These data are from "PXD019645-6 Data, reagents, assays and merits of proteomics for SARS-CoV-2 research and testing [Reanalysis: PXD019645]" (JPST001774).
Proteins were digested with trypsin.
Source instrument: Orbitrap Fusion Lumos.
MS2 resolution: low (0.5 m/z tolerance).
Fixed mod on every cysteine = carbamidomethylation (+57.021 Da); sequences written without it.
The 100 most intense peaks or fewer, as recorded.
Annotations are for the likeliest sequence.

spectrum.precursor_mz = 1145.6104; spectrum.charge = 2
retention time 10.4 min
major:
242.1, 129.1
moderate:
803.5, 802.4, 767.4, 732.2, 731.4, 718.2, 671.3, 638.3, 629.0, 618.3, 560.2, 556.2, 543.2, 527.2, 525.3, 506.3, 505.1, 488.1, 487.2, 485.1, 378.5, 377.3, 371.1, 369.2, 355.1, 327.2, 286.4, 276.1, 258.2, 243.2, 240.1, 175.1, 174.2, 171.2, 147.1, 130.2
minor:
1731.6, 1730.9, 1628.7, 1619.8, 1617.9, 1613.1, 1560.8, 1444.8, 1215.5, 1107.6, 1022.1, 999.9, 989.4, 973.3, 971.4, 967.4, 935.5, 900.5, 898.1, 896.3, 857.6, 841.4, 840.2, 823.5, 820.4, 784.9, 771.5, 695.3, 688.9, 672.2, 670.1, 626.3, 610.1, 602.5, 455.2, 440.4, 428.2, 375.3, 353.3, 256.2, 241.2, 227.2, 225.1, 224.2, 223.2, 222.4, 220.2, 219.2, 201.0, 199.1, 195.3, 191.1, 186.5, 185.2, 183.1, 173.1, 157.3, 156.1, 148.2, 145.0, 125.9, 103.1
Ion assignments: y1-H2O = 129.1, a2 = 145.0, y1 = 147.1, b2 = 173.1, a3 = 258.2, y2 = 276.1, y3 = 377.3, y4-H2O = 487.2, b5-H2O = 525.3, b5 = 543.2, y5 = 618.3, b6 = 671.3, y6 = 731.4, b7-NH3 = 767.4, y7 = 802.4, y7 isotope = 803.5
Candidates:
1) TAIKEQLDSSNSTIAILQTEK 99%
Mods: none
Molecular formula: C97H168N26O37
Calculated mass: 2289.2064 Da
Bond coverage: 9 of 20
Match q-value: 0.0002
Neutral mass: 2289.206 Da